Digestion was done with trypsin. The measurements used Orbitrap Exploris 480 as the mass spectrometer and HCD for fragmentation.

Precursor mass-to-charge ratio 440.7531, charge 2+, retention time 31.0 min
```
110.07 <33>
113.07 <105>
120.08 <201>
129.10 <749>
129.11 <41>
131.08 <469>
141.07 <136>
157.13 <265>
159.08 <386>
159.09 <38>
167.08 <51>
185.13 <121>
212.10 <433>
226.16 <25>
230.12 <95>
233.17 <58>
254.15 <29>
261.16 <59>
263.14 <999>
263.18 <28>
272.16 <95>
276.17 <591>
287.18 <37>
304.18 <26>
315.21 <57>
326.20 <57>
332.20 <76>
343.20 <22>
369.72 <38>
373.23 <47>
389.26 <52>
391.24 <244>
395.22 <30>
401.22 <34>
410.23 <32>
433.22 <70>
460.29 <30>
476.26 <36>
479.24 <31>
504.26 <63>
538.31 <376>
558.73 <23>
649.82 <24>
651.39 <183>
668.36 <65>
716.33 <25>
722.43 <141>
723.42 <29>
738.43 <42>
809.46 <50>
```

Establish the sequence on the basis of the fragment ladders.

Precursor: m/z 440.7531; charge: 2+; neutral mass: 879.492 Da.

Series: y; read from: C-terminus; start: water plus a proton (19.018):
y2 263.14: +244.12 = a gap that may be F + P, or L/I + M (this step gives no order)
y3 391.24: +128.10 = K
y4 538.31: +147.07 = F
y5 651.39: +113.08 = L/I
y6 722.43: +71.04 = A
y7 809.46: +87.03 = S
Subtract the last y ion from the whole peptide (MH+): 71.04 = A

Reading from the N-terminal end, the b series starts at a proton (1.007):
b2 159.08: +158.07 = a gap that may be A + S, or G + T (this step gives no order)
b3 230.12: +71.04 = A
b4 343.20: +113.08 = L/I

The steps fix ASALFK[gap 244.12], where a mass stands for residues that they leave open. Leu and Ile weigh the same, so both are written L.

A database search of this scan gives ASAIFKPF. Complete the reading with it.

244.12 = PF (calculated 244.121)
Calculated mass 879.485 Da; observed 879.492 Da.

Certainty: high
What each peak is:
Imm-F 120.08
a_2 131.08
b_2-H2O 141.07
int(AI-CO) 157.13
b_2 159.08
int(AI) 185.13
b_3-H2O 212.10
int(KP) 226.16
b_3 230.12
int(IF-CO) 233.17
int(SAI-H2O) 254.15
int(IF) 261.16
y_2 263.14
int(SAI) 272.16
int(FK) 276.17
a_4 315.21
y_5++ 326.20
int(AIF) 332.20
b_4 343.20
y_3-H2O 373.23
int(IFK) 389.26
y_3 391.24
int(AIFK) 460.29
y_4 538.31
y_5 651.39
y_6 722.43
y_7 809.46